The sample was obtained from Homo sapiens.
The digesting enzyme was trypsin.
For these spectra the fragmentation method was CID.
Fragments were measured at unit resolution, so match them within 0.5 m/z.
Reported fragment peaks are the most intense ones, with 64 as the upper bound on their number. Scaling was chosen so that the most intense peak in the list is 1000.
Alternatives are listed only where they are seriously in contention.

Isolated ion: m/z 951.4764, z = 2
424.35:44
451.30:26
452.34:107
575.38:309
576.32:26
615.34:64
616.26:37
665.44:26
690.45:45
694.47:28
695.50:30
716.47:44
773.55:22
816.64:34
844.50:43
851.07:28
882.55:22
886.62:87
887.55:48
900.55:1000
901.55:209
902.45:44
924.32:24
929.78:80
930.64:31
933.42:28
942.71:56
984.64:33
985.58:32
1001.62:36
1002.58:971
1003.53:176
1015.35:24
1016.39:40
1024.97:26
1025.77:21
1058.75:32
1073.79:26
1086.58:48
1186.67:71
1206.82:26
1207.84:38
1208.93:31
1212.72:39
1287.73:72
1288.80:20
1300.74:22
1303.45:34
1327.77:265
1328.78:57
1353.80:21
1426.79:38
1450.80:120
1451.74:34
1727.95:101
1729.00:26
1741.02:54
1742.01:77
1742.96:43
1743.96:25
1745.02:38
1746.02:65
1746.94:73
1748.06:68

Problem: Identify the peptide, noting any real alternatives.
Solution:
  [TMTpro]-FYTGNDPLDVWDR [secure, 99%]

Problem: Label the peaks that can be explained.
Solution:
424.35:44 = a1
451.30:26 = ?
452.34:107 = b1
575.38:309 = y4
576.32:26 = y4+i
615.34:64 = b2
616.26:37 = ?
665.44:26 = ?
690.45:45 = y5
694.47:28 = ?
695.50:30 = ?
716.47:44 = b3
773.55:22 = b4
816.64:34 = ?
844.50:43 = ?
851.07:28 = ?
882.55:22 = y7-H2O
886.62:87 = ?
887.55:48 = b5
900.55:1000 = y7
901.55:209 = y7+i
902.45:44 = ?
924.32:24 = ?
929.78:80 = ?
930.64:31 = ?
933.42:28 = ?
942.71:56 = prec-H2O(2+)
984.64:33 = b6-H2O
985.58:32 = ?
1001.62:36 = ?
1002.58:971 = b6
1003.53:176 = b6+i
1015.35:24 = ?
1016.39:40 = ?
1024.97:26 = ?
1025.77:21 = ?
1058.75:32 = ?
1073.79:26 = ?
1086.58:48 = ?
1186.67:71 = y10
1206.82:26 = ?
1207.84:38 = ?
1208.93:31 = ?
1212.72:39 = b8
1287.73:72 = y11
1288.80:20 = y11+i
1300.74:22 = ?
1303.45:34 = ?
1327.77:265 = b9
1328.78:57 = b9+i
1353.80:21 = ?
1426.79:38 = b10
1450.80:120 = y12
1451.74:34 = y12+i
1727.95:101 = b12
1729.00:26 = b12+i
1741.02:54 = ?
1742.01:77 = ?
1742.96:43 = ?
1743.96:25 = ?
1745.02:38 = ?
1746.02:65 = ?
1746.94:73 = ?
1748.06:68 = ?

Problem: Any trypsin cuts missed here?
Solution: Zero missed sites.

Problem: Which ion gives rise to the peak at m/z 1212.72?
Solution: That peak, m/z 1212.72, is b8: the first 8 residues (FYTGNDPL), charge 1+.

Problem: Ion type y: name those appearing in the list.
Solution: y4, y5, y7, y10, y11 and y12.

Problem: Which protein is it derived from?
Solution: Mitotic checkpoint serine/threonine-protein kinase BUB1 beta (BUB1B, O60566), residues 68 to 80.